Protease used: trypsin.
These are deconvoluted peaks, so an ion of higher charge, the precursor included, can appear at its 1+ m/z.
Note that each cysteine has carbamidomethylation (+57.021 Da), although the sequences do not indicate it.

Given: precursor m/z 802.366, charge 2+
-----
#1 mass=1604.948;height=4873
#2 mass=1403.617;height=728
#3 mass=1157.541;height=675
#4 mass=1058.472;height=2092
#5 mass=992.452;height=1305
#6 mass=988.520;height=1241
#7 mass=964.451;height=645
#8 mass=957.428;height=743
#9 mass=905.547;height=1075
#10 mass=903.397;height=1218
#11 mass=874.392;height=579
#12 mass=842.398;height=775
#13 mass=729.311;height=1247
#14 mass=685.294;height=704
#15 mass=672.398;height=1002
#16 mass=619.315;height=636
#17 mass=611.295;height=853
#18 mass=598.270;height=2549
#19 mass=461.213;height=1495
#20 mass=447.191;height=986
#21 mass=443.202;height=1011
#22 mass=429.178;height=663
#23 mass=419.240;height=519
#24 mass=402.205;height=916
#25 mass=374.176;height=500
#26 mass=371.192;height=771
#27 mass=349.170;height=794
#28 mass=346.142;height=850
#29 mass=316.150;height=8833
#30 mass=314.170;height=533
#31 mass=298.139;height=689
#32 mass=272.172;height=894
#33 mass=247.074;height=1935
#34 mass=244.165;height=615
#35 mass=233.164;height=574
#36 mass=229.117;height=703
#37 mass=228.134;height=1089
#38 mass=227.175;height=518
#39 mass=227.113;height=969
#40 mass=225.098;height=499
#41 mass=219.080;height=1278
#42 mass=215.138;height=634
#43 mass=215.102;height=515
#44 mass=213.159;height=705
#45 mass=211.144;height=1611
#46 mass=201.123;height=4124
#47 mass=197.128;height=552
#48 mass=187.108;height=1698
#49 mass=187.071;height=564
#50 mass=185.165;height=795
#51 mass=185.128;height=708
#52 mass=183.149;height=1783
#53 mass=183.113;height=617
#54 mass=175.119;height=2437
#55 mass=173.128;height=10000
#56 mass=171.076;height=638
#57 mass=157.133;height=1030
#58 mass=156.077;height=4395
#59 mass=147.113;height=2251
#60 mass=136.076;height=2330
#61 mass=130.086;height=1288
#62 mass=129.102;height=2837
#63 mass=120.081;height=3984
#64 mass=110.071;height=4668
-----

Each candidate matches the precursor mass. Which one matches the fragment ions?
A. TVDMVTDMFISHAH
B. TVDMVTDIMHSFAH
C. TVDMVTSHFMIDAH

B, which is TVDMVTDIMHSFAH. Matched b and y ions: 10 for A, 13 for B and 9 for C.

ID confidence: firm
Fragment assignments:
y1: 156.077
y2: 227.113
y4: 461.213
y5: 598.270
y6: 729.311
y7: 842.398
y8: 957.428
y9: 1058.472
y10: 1157.541
y12: 1403.617
b2: 201.123
b3: 316.150
b4: 447.191
y4-H2O: 443.202
b2-H2O: 183.113
b3-H2O: 298.139
b4-H2O: 429.178
a2: 173.128
int. VD-CO: 187.108
int. VD: 215.102
int. DM-CO: 219.080
int. HS: 225.098
int. DI: 229.117
int. DM: 247.074
int. VDM: 346.142
Imm-H: 110.071
Imm-F: 120.081